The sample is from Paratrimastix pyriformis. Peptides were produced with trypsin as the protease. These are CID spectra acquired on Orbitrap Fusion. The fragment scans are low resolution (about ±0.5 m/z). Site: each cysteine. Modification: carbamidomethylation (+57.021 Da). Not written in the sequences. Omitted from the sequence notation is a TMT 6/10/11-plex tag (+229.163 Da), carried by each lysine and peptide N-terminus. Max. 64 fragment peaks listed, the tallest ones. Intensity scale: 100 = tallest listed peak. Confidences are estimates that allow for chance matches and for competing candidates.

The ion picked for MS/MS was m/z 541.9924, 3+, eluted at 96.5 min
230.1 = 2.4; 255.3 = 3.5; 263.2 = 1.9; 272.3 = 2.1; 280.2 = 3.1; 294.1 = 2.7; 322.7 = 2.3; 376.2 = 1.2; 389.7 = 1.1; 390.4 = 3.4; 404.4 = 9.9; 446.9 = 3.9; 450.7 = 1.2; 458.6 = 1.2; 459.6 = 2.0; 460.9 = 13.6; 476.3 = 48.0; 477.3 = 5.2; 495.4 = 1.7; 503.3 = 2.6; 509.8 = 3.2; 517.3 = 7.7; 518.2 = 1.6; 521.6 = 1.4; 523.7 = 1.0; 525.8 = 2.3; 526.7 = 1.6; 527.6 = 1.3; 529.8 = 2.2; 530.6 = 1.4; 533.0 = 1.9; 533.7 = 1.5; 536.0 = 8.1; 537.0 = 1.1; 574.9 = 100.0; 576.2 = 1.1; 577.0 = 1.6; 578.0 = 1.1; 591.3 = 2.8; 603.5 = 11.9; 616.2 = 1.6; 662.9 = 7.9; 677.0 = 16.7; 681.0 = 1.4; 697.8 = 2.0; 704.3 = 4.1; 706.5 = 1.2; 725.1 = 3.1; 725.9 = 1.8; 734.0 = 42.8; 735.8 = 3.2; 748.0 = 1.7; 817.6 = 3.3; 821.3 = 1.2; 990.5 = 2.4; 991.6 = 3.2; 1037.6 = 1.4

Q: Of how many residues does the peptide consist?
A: A total of 10 residues.

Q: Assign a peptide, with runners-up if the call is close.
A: KGYLLDGFPR
Assignment confidence: confident

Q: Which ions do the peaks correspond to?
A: [(272.3, "y2"), (294.1, "b1++"), (322.7, "b2++"), (404.4, "b3++"), (460.9, "b4++"), (476.3, "y4"), (477.3, "y4 M+1"), (517.3, "b5++"), (536.0, "precursor-H2O+++"), (574.9, "b6++"), (591.3, "y5"), (603.5, "b7++"), (677.0, "b8++"), (704.3, "y6"), (817.6, "y7")]

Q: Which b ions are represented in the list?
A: b1, b2, b3, b4, b5, b6, b7 and b8.